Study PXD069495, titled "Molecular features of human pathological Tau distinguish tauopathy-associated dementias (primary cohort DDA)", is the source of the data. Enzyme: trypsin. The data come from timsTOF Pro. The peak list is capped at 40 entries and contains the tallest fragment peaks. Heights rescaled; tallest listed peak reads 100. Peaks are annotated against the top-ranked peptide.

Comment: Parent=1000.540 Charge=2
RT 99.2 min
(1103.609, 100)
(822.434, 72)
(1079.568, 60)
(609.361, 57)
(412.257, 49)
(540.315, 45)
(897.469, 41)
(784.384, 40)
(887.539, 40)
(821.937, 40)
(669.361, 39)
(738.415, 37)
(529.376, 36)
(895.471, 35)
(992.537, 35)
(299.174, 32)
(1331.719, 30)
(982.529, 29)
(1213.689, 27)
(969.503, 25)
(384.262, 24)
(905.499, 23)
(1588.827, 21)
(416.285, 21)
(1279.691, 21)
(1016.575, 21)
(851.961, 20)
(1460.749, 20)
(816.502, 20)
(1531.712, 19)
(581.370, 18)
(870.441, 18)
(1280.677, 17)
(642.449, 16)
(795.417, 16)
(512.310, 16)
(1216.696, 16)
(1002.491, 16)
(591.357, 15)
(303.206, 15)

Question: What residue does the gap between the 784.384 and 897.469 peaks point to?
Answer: The residue mass of leucine or isoleucine (L/I) is 113.084, which matches the gap of 113.085.

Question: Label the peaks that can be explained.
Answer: 303.206 y(3) +GVK | 416.285 y(4) +L | 529.376 y(5) +I | 642.449 y(6) +L | 816.502 y(7) +C[+71.0371] | 887.539 y(8) +A | 1016.575 y(9) +E | 1103.609 y(10) +S | 1216.696 y(11) +I | 1331.719 y(12) +D | 1460.749 y(13) +E | 1588.827 y(14) +Q | 299.174 b(4) | 412.257 b(5) +L | 540.315 b(6) +Q | 669.361 b(7) +E | 784.384 b(8) +D | 897.469 b(9) +I | 384.262 a(5)

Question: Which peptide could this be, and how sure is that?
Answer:
1. AGGILQEDISEAC[+71.0371]LILGVK (prob. 99%)

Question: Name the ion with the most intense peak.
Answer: The ion observed at m/z 1103.609 is y(10). It represents the last 10 residues (SEACLILGVK), charge 1+.

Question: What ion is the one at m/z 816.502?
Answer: That's y(7) at m/z 816.502, in other words the last 7 residues (CLILGVK), charge 1+.

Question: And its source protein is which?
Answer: Alpha-aminoadipic semialdehyde synthase, mitochondrial (AASS, Q9UDR5), residues 75 to 93.

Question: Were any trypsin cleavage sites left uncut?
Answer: Zero.